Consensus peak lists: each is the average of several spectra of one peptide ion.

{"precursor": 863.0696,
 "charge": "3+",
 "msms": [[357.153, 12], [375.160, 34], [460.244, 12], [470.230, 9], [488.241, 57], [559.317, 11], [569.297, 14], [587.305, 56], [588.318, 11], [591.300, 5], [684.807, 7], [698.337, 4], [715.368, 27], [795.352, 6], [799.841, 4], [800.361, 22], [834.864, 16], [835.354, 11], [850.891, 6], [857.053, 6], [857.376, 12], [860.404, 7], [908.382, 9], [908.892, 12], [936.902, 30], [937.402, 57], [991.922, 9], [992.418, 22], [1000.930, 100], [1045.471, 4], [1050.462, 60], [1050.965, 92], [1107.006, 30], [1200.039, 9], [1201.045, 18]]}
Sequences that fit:
* TSWLVQGFADNHWWFFDQFR (0.90)
Mods: none | Chemical formula: C126H159N31O30 | Calculated mass: 2586.1869 Da | Explained intensity: 94% | Backbone bonds with an ion: 9 of 19
Fragment assignments: {"y7": 1045.471, "y9(2+)": 684.807, "y12(2+)": 834.864, "y13(2+)": 908.382, "y14(2+)": 936.902, "y15(2+)": 1000.930, "y16(2+)": 1050.462, "y17(2+)": 1107.006, "y18(2+)": 1200.039, "y18(3+)": 800.361, "b3": 375.160, "b4": 488.241, "b5": 587.305, "b6": 715.368, "y15-H2O(2+)": 991.922, "y15-NH3(2+)": 992.418, "b3-H2O": 357.153, "b4-H2O": 470.230, "b5-H2O": 569.297, "b6-NH3": 698.337, "a4": 460.244, "a5": 559.317, "p-H2O(3+)": 857.053, "p-NH3(3+)": 857.376, "b5 M+1": 588.318, "y12(2+) M+1": 835.354, "y13(2+) M+1": 908.892, "y14(2+) M+1": 937.402, "y16(2+) M+1": 1050.965}

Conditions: The origin of the sample is Zea mays. Ion dissociation was performed by CID.